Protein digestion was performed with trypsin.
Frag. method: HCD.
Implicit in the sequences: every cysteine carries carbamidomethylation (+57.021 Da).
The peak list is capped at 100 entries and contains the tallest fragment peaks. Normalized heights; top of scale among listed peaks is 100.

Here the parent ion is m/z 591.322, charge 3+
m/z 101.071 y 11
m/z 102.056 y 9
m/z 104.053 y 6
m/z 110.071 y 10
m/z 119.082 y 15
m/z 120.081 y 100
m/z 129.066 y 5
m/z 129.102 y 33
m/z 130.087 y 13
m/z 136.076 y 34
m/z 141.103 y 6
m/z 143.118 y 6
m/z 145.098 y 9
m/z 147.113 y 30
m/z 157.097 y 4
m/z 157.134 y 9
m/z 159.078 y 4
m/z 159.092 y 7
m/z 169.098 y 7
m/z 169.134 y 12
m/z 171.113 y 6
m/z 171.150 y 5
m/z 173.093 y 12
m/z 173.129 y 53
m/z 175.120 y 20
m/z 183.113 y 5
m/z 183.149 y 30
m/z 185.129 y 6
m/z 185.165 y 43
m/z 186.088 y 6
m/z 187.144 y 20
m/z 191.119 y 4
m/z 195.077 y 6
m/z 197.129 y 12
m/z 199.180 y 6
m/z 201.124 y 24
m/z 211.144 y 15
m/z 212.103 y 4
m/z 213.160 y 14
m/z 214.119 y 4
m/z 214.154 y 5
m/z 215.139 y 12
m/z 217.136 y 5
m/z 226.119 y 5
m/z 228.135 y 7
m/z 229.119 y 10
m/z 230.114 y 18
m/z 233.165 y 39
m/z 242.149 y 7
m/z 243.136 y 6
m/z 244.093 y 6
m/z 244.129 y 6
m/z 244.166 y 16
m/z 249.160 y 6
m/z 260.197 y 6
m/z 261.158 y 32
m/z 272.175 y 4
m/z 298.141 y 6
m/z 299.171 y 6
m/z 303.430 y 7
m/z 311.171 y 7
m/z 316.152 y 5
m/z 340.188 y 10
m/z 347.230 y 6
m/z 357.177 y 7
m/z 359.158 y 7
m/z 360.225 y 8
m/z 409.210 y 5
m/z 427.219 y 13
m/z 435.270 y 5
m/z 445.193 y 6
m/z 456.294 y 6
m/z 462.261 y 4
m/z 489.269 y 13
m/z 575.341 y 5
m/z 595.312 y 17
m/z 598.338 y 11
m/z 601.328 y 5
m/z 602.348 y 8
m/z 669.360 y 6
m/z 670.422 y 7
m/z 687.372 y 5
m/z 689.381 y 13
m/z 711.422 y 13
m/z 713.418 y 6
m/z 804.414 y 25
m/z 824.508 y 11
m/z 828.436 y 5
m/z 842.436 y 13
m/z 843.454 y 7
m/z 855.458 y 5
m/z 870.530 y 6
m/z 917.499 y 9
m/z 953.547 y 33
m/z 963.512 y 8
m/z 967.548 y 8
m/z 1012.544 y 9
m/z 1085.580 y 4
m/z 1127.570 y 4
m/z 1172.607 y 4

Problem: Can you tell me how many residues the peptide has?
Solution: Peptide length = 16 residues.

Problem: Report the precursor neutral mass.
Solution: It comes to 1770.944 Da, via (m/z − 1.00728) × 3.

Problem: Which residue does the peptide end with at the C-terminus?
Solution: Lysine (K).

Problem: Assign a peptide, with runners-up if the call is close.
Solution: IFPIESPAIDSIEVNK - very high

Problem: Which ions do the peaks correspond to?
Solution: imm E = 102.056, imm F = 120.081, y1-H2O = 129.102, y1-NH3 = 130.087, y1 = 147.113, a2 = 233.165, y2-NH3 = 244.129, b2 = 261.158, internal IDS-H2O = 298.141, internal IDS = 316.152, internal PIE = 340.188, y3 = 360.225, internal PIES = 427.219, internal DSIE = 445.193, y4 = 489.269, internal PIESPA = 595.312, y5 = 602.348, b6-H2O = 669.360, b6 = 687.372, y6 = 689.381, y7 = 804.414, b8 = 855.458, y8 = 917.499, y10 = 1085.580, y11 = 1172.607

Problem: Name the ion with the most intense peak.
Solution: For m/z 120.081, the assignment is imm F: the immonium ion of phenylalanine.